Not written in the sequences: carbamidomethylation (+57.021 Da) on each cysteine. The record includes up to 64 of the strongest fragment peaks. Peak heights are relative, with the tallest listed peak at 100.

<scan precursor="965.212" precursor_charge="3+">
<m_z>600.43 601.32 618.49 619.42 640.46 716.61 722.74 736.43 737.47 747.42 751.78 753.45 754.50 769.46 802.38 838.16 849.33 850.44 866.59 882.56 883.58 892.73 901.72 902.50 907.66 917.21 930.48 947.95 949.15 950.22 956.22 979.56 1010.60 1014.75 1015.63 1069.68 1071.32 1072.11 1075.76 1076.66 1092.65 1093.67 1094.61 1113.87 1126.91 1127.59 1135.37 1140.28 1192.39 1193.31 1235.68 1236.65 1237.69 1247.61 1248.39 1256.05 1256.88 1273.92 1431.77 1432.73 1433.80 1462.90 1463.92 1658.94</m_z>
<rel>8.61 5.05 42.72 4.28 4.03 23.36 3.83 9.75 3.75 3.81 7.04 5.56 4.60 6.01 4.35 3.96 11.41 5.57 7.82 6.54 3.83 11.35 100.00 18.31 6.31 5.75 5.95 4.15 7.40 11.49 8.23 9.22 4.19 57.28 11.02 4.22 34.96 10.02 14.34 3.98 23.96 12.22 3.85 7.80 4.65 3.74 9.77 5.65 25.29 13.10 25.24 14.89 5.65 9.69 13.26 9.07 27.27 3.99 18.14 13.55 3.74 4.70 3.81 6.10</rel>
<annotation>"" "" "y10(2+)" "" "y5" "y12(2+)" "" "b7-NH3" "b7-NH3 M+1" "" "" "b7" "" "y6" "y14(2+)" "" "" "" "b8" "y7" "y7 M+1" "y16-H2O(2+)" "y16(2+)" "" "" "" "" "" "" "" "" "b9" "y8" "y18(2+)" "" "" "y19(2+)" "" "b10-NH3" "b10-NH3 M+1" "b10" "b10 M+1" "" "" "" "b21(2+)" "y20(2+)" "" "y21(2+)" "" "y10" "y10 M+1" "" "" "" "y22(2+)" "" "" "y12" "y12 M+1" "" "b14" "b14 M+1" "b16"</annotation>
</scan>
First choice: VGLIQNQIILPTTAPVPQQIESLHQR (99%)
Modified residues: none; Elemental formula: C129H217N37O38; Theoretical neutral mass: 2892.6185 Da; Share of listed intensity explained: 68%; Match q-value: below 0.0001

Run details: The specimen is from Magallana gigas. Proteins were cut into peptides with trypsin. Low-resolution MS/MS; allow 0.5 m/z on fragment masses.